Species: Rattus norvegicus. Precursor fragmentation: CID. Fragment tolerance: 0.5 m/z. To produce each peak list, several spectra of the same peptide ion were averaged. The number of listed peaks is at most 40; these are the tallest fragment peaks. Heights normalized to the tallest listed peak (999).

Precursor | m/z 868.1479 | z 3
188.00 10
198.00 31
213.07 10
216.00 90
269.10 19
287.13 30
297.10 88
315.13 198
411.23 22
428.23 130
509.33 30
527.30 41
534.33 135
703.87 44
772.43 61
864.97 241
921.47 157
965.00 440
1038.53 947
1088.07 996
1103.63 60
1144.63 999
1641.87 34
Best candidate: NTVIVFSLGQHFRPFPIDVFIR
Confidence in the match: 99%
Modified residues: none | Molecular formula: C125H188N32O29 | Calculated mass: 2601.4220 Da | Intensity explained: 99% | Cleavages seen: 10 of 21 | Protein match: NXPE family member 4 (Nxpe4, Q5XI89) | Residues: 426-447 | Taxon: Rattus norvegicus | Stretches of unproven order: N1-T2, S7-L8, G9-Q10, F12-R13, P14-D18, V19-R22
What each peak is:
- 1144.63: y19++
- 1088.07: y18++
- 1038.53: y17++
- 965.00: y16++
- 864.97: y14++
- 315.13: b3
- 921.47: y15++ or b16++
- 534.33: y4
- 428.23: b4
- 216.00: b2
- 297.10: b3-H2O
- 772.43: y12++
- 1103.63: y9
- 703.87: y11++
- 527.30: b5
- 198.00: b2-H2O
- 509.33: b5-H2O
- 287.13: a3
- 411.23: b4-NH3
- 188.00: a2